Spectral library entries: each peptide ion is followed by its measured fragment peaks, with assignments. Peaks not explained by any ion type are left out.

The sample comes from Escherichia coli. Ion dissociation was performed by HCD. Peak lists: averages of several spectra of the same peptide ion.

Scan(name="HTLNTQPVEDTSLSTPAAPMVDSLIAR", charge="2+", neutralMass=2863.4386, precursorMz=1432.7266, mz=np.array([239.113,246.156,352.197,466.240,549.278,559.356,567.288,674.382,677.336,695.346,891.468,1001.545,1020.508,1072.580,1135.535,1236.586,1240.670,1341.716,1424.219,1428.749,1436.694,1541.830,1606.773,1607.768,1624.779,1628.857,1729.911,1844.931,1863.903,1973.975,2170.108,2399.188]), intensity=np.array([57,12,9,28,18,82,17,8,54,95,12,79,13,17,29,9,98,24,18,30,15,8,11,12,20,13,34,23,19,23,100,7]), ion=["b2","y2","b3","b4","b5-H2O","y5","b5","y6","b6-H2O","b6","b8","y9","b9","y10","b10","b11","y12","y13","p-NH3(2+)","y14","b13","y15","b15-H2O","b15-H2O M+1","b15","y16","y17","y18","b18","y19","y21","y23"])
Match probability: 99%

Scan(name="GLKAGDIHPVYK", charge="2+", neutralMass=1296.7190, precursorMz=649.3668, mz=np.array([110.072,129.103,130.087,143.119,147.114,169.135,171.114,197.129,235.120,310.178,352.237,360.194,370.248,494.784,506.301,542.295,564.318,640.852,641.349,643.357,756.439,764.445,792.440,928.494,988.565,999.532,1127.624]), intensity=np.array([9,100,4,12,9,2,4,4,2,17,5,4,13,4,31,4,18,3,4,6,9,3,10,18,4,28,4]), ion=["imm(H)","y1-H2O","y1-NH3","a2","y1","int PV-CO","b2","int PV","int HP","y2","b4-H2O","int PVY","b4","b10(2+)","y4","b6","y10(2+)","p-NH3(2+)","p-NH3(2+) M+1","y5","y6","a8","b8","y8","b10","y9","y10"])
Match probability: 99%

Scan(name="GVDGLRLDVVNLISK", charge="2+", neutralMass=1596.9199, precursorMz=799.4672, mz=np.array([129.103,130.087,147.113,157.097,216.135,234.145,244.131,341.220,347.229,460.314,463.260,512.795,561.306,569.817,570.310,574.358,626.360,663.911,790.466,790.960,826.446,925.512,1024.581,1138.625,1223.713,1251.710,1336.798,1364.792,1451.824]), intensity=np.array([57,20,38,11,19,100,28,15,27,8,7,9,7,29,24,9,21,39,8,12,24,27,33,66,21,55,21,39,9]), ion=["a2","y1-NH3","y1","b2","y2-H2O","y2","a3","int NLI","y3","y4","b9(2+)","b10(2+)","b11-NH3(2+)","b11(2+)","b11(2+) M+1","y5","b12(2+)","y12(2+)","p-H2O(2+)","p-NH3(2+)","b8","b9","b10","b11","a12","b12","a13","b13","b14"])
Match probability: 99%

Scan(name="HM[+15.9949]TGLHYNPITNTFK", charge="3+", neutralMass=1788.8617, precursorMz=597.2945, mz=np.array([110.072,120.081,129.102,130.086,136.076,147.113,294.182,347.161,395.232,410.732,428.694,485.714,492.254,534.241,556.254,575.962,576.297,591.289,610.319,693.314,739.844,753.390,820.458,934.499,1097.561]), intensity=np.array([100,34,41,19,49,32,11,44,16,10,8,29,14,10,26,21,25,10,15,15,8,10,50,22,10]), ion=["imm(H)","imm(F)","y1-H2O","y1-NH3","imm(Y)","y1","y2","b6(2+)","y3","y7(2+)","b7(2+)","b8(2+)","b5-CH4SO","b9(2+)","b5","p-CH4SO(3+)","p-CH4SO(3+) M+1","p-H2O(3+)","y5","b6","b13-H2O(2+)","y13(2+)","y7","y8","y9"])
Match probability: 99%